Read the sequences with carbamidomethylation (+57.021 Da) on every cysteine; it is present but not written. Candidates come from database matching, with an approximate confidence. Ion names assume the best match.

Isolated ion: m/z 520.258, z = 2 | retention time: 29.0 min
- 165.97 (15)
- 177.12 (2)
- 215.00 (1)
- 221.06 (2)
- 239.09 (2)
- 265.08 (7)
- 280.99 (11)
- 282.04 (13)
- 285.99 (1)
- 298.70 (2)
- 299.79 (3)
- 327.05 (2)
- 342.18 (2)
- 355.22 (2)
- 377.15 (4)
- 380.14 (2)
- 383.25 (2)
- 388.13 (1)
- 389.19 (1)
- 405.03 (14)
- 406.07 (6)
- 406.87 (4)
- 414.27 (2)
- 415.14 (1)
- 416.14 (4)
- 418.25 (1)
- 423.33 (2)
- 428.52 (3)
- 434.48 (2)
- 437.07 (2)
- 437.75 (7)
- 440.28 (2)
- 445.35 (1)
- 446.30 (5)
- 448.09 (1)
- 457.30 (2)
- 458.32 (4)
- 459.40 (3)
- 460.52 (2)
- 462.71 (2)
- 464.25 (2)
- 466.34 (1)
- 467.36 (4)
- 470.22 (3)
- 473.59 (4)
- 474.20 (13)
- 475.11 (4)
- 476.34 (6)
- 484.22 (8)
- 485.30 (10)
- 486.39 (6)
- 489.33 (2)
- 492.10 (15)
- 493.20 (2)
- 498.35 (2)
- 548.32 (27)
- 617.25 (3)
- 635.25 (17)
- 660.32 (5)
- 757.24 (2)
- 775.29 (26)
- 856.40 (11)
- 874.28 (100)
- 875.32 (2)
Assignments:
165.97  y1 +F
265.08  y2 +V
548.32  y5 +PAD
635.25  y6 +S
405.03  b4
492.10  b5 +S
660.32  b7 +PA
775.29  b8 +D
874.28  b9 +V
617.25  y6-H2O
474.20  b5-H2O
757.24  b8-H2O
856.40  b9-H2O
377.15  a4
475.11  b5-H2O iso1
493.20  b5 iso1
875.32  b9 iso1
Putative peptide: VTGFSPADVF (prob. 99%)
Theoretical neutral mass: 1038.5022 Da
Bonds covered: 5 of 9
Measured neutral mass: 1038.501 Da
Order not shown by the fragments: V1-F4, P6-A7

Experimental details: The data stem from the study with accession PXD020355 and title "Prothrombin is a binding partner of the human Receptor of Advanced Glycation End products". The biological source of the sample is Homo sapiens. Sample conditions: material: plasma; extract: pull-down eluate, SDS-PAGE gel band, trypsin and chymotrypsin in-gel digest; fraction: gel spot 28. The protein sample was treated with chymotrypsin for digestion. The spectra come from LTQ Orbitrap, and fragmentation was by CID. Fragment m/z values are accurate only to about 0.5.